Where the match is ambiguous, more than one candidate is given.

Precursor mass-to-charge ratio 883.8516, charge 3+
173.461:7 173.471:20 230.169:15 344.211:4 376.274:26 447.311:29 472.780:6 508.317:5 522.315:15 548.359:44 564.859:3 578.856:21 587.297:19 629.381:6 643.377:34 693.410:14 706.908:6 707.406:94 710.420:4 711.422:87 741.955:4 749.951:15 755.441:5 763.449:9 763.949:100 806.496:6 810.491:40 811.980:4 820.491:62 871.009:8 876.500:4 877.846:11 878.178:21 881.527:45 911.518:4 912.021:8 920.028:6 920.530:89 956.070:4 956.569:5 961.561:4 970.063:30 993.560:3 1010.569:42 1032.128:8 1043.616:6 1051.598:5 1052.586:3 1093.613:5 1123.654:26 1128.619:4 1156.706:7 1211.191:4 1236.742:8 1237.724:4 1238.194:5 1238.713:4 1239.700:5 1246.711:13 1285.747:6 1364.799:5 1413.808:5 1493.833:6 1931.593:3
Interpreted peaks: 230.17 (whole tag), 344.21 (b1), 376.27 (y1), 447.31 (y2), 472.78 (b4^2+), 522.32 (b5^2+), 548.36 (y3), 578.86 (b6^2+), 587.30 (b3), 643.38 (b7^2+), 693.41 (y4-H2O), 707.41 (b8^2+), 711.42 (y4), 755.44 (b9-NH3^2+), 763.95 (b9^2+), 810.49 (y5), 811.98 (b10-NH3^2+), 820.49 (b10^2+), 876.50 (b11-NH3^2+), 877.85 (p-H2O^3+), 878.18 (p-NH3^3+), 881.53 (y6), 911.52 (b12-H2O^2+), 912.02 (b12-NH3^2+), 920.53 (b12^2+), 970.06 (b13^2+), 1010.57 (y7), 1032.13 (y14^2+), 1043.62 (b5), 1051.60 (b14^2+), 1093.61 (b15-NH3^2+), 1123.65 (y8), 1156.71 (b6), 1236.74 (y9), 1285.75 (b7), 1364.80 (y10), 1413.81 (b8), 1493.83 (y11)
Plausible peptides:
* [TMT6plex]-NQDK[TMT6plex]VIEQLLEAVYTAK[TMT6plex] (0.99)
Chemical formula: C111[13C]12H204N25[15N]3O35
Calculated mass: 2648.5358 Da
Mass error: -1.0 ppm
Share of listed intensity explained: 86%
Protein: V-type proton ATPase subunit G (CTHT_0045530, G0S9E2)
Species: Chaetomium thermophilum

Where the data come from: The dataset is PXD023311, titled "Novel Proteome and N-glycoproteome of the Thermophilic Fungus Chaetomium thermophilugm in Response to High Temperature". The biological source of the sample is Thermochaetoides thermophila. The peptides result from digestion with trypsin. Instrument: Q Exactive Plus; fragmentation: HCD.